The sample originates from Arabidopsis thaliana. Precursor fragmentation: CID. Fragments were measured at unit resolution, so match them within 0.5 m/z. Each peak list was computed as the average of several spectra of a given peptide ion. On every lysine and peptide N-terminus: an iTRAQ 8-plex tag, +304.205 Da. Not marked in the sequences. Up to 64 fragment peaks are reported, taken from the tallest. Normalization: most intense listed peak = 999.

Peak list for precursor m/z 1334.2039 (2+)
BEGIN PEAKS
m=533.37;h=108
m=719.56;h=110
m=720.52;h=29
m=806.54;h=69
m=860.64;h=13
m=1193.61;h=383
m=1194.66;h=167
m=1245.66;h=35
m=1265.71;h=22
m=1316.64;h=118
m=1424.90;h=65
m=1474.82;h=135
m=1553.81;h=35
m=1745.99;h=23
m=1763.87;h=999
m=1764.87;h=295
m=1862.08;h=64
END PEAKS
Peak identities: y10 1193.61 | y16 1862.08 | b2 533.37 | b4 719.56 | b11 1474.82 | y15-NH3 1745.99 | b12-H2O 1553.81 | b4 iso1 720.52 | y10 iso1 1194.66
Proposed peptide: VESVSVPLEVMPSGQFEPLYR
Conf.: toss-up, 60%